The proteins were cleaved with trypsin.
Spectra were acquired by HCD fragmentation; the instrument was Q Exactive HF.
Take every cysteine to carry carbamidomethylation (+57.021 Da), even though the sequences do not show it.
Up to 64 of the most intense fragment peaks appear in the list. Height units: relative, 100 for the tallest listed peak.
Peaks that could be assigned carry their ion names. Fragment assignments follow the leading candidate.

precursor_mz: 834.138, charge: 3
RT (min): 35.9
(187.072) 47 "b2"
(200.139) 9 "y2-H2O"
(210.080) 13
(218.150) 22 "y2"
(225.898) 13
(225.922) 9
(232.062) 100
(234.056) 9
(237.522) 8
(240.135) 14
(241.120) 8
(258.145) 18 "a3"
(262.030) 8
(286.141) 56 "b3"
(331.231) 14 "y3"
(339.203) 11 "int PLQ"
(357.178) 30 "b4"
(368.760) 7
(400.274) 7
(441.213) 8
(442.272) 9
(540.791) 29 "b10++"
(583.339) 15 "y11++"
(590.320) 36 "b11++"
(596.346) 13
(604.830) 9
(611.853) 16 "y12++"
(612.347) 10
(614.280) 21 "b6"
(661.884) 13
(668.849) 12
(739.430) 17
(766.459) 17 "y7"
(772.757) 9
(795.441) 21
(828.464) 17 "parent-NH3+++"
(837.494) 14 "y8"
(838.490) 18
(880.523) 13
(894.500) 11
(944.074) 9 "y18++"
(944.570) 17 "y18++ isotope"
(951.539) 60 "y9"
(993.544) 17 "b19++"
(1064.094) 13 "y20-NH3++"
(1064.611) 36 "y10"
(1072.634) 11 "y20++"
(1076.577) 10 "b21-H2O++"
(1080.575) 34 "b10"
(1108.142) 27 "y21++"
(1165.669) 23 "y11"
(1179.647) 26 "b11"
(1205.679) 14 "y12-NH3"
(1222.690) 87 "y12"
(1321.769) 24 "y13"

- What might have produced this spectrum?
  DAVAQEKPLQVVGTINANHALLAK
Match probability: 99%
Next best: none

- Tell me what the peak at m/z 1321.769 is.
  The annotation at m/z 1321.769 is y13, which stands for the last 13 residues (VGTINANHALLAK), charge 1+.